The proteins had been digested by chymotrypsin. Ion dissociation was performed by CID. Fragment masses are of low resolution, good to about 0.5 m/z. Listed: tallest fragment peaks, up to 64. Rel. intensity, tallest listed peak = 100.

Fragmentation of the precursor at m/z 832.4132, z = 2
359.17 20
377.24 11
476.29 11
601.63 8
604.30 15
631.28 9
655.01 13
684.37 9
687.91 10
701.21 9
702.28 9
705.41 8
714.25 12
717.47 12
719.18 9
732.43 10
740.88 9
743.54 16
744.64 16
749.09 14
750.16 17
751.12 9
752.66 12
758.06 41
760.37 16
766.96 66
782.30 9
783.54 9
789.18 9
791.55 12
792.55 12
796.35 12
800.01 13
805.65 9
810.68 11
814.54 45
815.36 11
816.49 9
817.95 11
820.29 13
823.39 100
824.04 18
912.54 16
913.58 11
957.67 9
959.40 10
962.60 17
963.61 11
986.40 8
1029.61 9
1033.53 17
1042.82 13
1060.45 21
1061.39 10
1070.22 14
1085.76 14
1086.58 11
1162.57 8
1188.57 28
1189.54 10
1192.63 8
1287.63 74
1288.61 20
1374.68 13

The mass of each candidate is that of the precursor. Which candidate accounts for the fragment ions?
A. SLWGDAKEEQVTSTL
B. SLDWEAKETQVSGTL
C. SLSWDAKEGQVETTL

B, which is SLDWEAKETQVSGTL. Matching the b and y ions to the spectrum gives 4 for A, 18 for B and 4 for C.

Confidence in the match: 99%
Peaks accounted for:
377.24 y4+
476.29 y5+
604.30 y6+
705.41 y7+
962.60 y9+
1033.53 y10+
1162.57 y11+
732.43 y13++
631.28 b5+
702.28 b6+
959.40 b8+
1060.45 b9+
1188.57 b10+
1287.63 b11+
1374.68 b12+
766.96 b14++
359.17 y4-H2O+
684.37 b6-H2O+
758.06 b14-H2O++
823.39 parent-H2O++
963.61 y9+ isotope
1061.39 b9+ isotope
1189.54 b10+ isotope
1288.61 b11+ isotope